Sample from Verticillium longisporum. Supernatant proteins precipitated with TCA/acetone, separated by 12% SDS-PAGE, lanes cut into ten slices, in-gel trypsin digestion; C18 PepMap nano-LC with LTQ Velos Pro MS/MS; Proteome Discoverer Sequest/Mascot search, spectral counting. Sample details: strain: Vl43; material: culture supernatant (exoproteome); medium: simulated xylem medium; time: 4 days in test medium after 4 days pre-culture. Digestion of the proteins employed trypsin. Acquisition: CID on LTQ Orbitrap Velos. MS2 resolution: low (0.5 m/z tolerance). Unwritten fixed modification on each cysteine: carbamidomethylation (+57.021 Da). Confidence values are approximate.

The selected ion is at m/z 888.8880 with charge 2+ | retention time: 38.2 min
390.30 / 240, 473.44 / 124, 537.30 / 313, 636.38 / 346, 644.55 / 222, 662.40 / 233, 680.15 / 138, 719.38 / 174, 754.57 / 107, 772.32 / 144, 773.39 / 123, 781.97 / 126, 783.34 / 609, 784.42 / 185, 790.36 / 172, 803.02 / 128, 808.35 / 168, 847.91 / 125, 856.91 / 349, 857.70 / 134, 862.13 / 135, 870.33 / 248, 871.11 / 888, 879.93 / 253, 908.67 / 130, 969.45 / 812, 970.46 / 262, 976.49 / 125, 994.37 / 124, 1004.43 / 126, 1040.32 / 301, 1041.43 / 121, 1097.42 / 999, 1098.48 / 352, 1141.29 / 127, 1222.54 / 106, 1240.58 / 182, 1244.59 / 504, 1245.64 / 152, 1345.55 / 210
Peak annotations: y3 +NTR (390.30) | y4 +M[+15.9949] (537.30) | y5 +V (636.38) | y6 +M[+15.9949] (783.34) | y7 +W (969.45) | y8 +A (1040.32) | y9 +G (1097.42) | y10 +F (1244.59) | y11 +T (1345.55) | y14^2 +DGS (803.02) | b9 (808.35) | b10 +W (994.37) | b12 +M[+15.9949]V (1240.58) | b7-18 (662.40) | b8-18 (719.38) | b9-18 (790.36) | b10-18 (976.49) | b12-18 (1222.54) | p-18^2 (879.93) | y6 isotope (784.42) | y7 isotope (970.46) | y8 isotope (1041.43) | y9 isotope (1098.48) | y10 isotope (1245.64)
Candidates, best first:
1) TADGSTFGAWM[+15.9949]VM[+15.9949]NTR (prob. 99%)
Modifications: oxidation on M11 and oxidation on M13; Backbone bonds with an ion: 10 of 15